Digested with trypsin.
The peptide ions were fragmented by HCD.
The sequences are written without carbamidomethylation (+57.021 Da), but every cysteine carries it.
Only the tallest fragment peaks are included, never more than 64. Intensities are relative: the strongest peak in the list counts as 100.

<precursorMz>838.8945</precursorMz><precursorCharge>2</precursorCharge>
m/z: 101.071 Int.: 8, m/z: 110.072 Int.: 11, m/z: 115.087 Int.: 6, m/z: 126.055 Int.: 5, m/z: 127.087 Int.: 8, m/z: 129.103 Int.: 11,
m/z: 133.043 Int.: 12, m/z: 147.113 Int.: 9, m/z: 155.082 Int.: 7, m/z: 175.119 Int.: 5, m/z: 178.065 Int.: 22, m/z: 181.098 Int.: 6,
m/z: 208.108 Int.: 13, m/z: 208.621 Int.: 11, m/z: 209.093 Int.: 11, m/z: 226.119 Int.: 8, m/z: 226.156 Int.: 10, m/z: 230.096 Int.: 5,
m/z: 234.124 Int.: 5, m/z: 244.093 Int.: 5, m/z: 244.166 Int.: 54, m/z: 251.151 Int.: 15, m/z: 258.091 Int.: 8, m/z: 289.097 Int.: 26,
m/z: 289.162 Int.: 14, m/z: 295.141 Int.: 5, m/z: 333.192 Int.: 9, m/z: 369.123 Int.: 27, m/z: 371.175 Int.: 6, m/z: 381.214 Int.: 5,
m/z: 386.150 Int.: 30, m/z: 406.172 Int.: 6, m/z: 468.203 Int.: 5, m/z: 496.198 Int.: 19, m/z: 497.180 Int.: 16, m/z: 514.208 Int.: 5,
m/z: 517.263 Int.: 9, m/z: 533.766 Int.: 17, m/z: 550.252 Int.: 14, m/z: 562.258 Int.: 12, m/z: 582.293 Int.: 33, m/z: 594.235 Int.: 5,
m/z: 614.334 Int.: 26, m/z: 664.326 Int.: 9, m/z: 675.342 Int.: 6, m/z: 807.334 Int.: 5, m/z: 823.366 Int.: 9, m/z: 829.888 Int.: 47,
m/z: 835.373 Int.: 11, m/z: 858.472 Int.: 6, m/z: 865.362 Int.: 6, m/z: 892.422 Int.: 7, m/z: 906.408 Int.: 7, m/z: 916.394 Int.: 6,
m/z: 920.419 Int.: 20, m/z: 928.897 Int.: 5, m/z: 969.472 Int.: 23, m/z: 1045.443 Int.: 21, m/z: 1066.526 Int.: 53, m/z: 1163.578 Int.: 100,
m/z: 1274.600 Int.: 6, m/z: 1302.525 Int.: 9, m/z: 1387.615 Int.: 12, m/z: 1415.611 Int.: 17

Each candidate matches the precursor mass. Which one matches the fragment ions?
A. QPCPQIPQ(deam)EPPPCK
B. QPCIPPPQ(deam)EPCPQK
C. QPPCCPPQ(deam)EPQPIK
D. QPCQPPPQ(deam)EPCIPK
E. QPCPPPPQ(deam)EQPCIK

Candidate D. Matched b and y ions: 5 for A, 3 for B, 2 for C, 11 for D and 3 for E.

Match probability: 99%
Marked peaks: a1 101.071 | y1-H2O 129.103 | C(cam) immonium 133.043 | y1 147.113 | b2-H2O 208.108 | b2-NH3 209.093 | b2 226.119 | y2-H2O 226.156 | int PC-CO 230.096 | y2 244.166 | int PC 258.091 | int CQ 289.097 | b3-NH3 369.123 | int PCI 371.175 | b3 386.150 | b4-H2O 496.198 | b4-NH3 497.180 | b4 514.208 | y9²⁺ 533.766 | int PPPQ(deam)E 550.252 | y10²⁺ 582.293 | b5-NH3 594.235 | y5 614.334 | parent-H2O²⁺ 829.888 | b8-H2O 916.394 | y8 969.472 | b9-H2O 1045.443 | y9 1066.526 | y10 1163.578 | y11-NH3 1274.600 | b11-H2O 1302.525 | b12-H2O 1415.611